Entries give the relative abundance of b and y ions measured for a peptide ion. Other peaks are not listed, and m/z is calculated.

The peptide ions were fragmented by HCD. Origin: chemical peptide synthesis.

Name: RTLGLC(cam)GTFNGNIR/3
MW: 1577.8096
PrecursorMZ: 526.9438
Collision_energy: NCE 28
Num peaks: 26
175.119 19 y1
186.124 2 b3++
271.176 8 b5++
287.159 2 y5++
288.203 4 y2
351.192 6 b6++
360.693 12 y6++
371.240 8 b3
379.703 4 b7++
411.217 3 y7++
428.262 40 b4
430.226 16 b8++
459.267 59 y4
503.761 3 b9++
519.743 6 y9++
541.346 92 b5
573.310 100 y5
661.338 2 y12++
701.376 34 b6
720.379 62 y6
758.398 29 b7
821.426 13 y7
859.445 19 b8
878.448 28 y8
1006.514 4 b9
1038.479 3 y9

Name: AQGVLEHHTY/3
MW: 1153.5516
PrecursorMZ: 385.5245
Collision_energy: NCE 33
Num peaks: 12
182.081 71 y1
200.103 44 b2
257.124 23 b3
283.129 56 y2
343.648 8 y5++
400.190 46 y6++
420.188 100 y3
449.725 7 y7++
478.235 24 y8++
557.247 70 y4
686.289 51 y5
799.373 62 y6

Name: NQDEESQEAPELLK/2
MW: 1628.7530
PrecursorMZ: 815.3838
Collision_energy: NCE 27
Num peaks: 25
147.113 14 y1
243.109 57 b2
260.197 16 y2
358.136 23 b3
373.281 12 y3
487.178 21 b4
502.324 3 y4
572.298 1 y10++
599.376 100 y5
616.221 16 b5
670.413 46 y6
703.253 5 b6
758.362 4 y13++
799.456 34 y7
831.312 4 b7
927.515 19 y8
960.354 6 b8
1014.547 56 y9
1031.391 12 b9
1128.444 1 b10
1143.589 33 y10
1257.487 2 b11
1272.632 22 y11
1387.659 58 y12
1483.655 2 b13